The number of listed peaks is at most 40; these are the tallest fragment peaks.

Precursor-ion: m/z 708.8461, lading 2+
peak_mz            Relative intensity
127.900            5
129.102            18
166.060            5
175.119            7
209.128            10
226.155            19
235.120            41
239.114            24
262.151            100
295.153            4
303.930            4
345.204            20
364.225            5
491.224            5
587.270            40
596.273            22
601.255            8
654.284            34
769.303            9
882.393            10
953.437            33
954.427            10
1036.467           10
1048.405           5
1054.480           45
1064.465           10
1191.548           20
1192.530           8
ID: KPHTAIDYNDSR [very strong]
PTMs: none | Molecular formula: C60H93N19O21 | Calculated monoisotopic mass: 1415.6793 Da | Matched intensity: 85% | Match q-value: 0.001 | Organism: Plasmodium falciparum | Neutral mass: 1415.678 Da | Residues the ladder does not order: K1-P2, N9-D10
Peak identities: 175.119 y1; 209.128 b2-NH3; 226.155 b2; 235.120 internal PH; 239.114 internal HT; 262.151 y2; 345.204 b3-H2O; 491.224 y4; 587.270 y10-H2O^2; 596.273 y10^2; 654.284 y5; 769.303 y6; 882.393 y7; 953.437 y8; 1036.467 y9-H2O; 1054.480 y9; 1191.548 y10

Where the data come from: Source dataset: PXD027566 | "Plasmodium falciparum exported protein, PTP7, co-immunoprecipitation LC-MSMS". Sample source (organism): Plasmodium falciparum 3D7. Sample conditions: material: infected red blood cells, mid-trophozoite stage; genotype: PTP7-GFP endogenous tag; treatment: GFP-Trap pull-down of PTP7-GFP; time: mid-trophozoite stage; medium: RPMI 1640 with human serum and AlbuMAX II, human red blood cells; extract: co-immunoprecipitation eluate (GFP-Trap). Enzyme: trypsin. Mass spectrometer used: Q Exactive HF.